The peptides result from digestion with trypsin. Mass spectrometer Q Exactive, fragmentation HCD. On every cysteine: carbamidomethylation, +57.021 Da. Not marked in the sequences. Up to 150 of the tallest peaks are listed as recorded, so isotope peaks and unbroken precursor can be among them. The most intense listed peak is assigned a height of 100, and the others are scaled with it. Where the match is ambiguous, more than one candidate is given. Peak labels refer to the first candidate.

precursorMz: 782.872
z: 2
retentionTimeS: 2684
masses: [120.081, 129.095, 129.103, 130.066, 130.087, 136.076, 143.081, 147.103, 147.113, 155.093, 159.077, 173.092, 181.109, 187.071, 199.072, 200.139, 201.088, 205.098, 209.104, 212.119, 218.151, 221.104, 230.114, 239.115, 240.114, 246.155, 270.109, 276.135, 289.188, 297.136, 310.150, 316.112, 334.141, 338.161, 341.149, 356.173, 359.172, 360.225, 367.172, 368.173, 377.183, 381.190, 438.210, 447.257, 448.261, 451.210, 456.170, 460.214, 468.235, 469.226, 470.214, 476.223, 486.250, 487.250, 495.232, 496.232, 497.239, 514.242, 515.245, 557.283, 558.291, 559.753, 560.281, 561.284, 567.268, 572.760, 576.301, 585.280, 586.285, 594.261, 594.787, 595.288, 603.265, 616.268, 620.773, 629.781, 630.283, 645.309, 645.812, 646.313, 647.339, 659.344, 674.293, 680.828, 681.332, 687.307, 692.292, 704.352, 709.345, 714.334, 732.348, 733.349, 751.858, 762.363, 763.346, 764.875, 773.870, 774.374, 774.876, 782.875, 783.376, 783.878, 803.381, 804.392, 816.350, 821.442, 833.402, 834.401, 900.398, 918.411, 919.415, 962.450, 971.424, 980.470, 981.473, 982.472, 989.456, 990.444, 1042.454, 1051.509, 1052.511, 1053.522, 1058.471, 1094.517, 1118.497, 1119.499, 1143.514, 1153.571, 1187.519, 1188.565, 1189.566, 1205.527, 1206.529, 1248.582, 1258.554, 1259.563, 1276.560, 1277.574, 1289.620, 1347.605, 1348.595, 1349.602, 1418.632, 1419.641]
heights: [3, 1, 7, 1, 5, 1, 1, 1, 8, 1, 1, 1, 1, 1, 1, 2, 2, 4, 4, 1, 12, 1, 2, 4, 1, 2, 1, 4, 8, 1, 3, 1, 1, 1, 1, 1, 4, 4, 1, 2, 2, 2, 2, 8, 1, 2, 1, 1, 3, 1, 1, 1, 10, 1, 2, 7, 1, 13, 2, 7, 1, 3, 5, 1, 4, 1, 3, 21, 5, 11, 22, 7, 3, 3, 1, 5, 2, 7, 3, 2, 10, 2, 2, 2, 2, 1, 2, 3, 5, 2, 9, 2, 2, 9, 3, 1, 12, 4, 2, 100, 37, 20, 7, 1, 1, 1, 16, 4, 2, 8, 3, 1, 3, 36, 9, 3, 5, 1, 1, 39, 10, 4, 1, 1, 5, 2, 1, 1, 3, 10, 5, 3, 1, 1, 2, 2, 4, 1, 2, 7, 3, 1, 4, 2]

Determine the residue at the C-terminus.
K, lysine.

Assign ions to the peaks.
147.113 [y1], 218.151 [y2], 289.188 [y3], 360.225 [y4], 447.257 [y5], 576.301 [y6], 647.339 [y7], 762.363 [y8], 833.402 [y9], 980.470 [y10], 1051.509 [y11], 1188.565 [y12], 594.787 [y12++], 1289.620 [y13], 645.309 [y13++], 680.828 [y14++], 709.345 [y15++], 205.098 [b2], 276.135 [b3], 377.183 [b4], 514.242 [b5], 585.280 [b6], 732.348 [b7], 803.381 [b8], 918.411 [b9], 989.456 [b10], 495.232 [b10++], 1118.497 [b11], 559.753 [b11++], 1205.527 [b12], 603.265 [b12++], 1276.560 [b13], 1347.605 [b14], 1418.632 [b15], 129.103 [y1-H2O], 130.087 [y1-NH3], 200.139 [y2-H2O], 962.450 [y10-H2O], 359.172 [b4-H2O], 496.232 [b5-H2O], 567.268 [b6-H2O], 714.334 [b7-H2O], 900.398 [b9-H2O], 1187.519 [b12-H2O], 594.261 [b12-H2O++], 1258.554 [b13-H2O], 629.781 [b13-H2O++], 486.250 [a5], 557.283 [a6], 704.352 [a7], 773.870 [prec-H2O++], 782.875 [prec++], 143.081 [AA internal], 159.077 [SA internal], 173.092 [AT internal], 181.109 [HA-CO internal], 187.071 [AD internal], 201.088 [AE internal], 209.104 [HA internal], 221.104 [TH-H2O internal], 230.114 [GAT internal], 239.115 [TH internal], 310.150 [ATH internal], 316.112 [DAE internal], 334.141 [FAD internal], 356.173 [HAF internal], 367.172 [GATH internal], 381.190 [ATHA internal], 120.081 [imm. F], 448.261 [y5 isotope], 487.250 [a5 isotope], 497.239 [b5-H2O isotope], 515.245 [b5 isotope], 558.291 [a6 isotope], 586.285 [b6 isotope], 595.288 [y12++ isotope], 630.283 [b13-H2O++ isotope], 645.812 [y13++ isotope], 646.313 [y13++ 2nd isotope], 681.332 [y14++ isotope], 733.349 [b7 isotope], 774.374 [prec-H2O++ isotope], 774.876 [prec-H2O++ 2nd isotope], 783.376 [prec++ isotope], 783.878 [prec++ 2nd isotope], 834.401 [y9 isotope], 919.415 [b9 isotope], 981.473 [y10 isotope], 982.472 [y10 2nd isotope], 1052.511 [y11 isotope], 1053.522 [y11 2nd isotope], 1119.499 [b11 isotope], 1189.566 [y12 isotope], 1206.529 [b12 isotope], 1259.563 [b13-H2O isotope], 1419.641 [b15 isotope]

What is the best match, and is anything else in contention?
  FGATHAFADAESAAAK: 99%

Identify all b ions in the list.
b2, b3, b4, b5, b6, b7, b8, b9, b10, b11, b12, b13, b14 and b15.

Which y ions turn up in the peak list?
y1, y2, y3, y4, y5, y6, y7, y8, y9, y10, y11, y12, y13, y14 and y15.

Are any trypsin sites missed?
Zero.

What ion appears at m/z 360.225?
Assignment for m/z 360.225: y4, i.e. the last 4 residues (AAAK), charge 1+.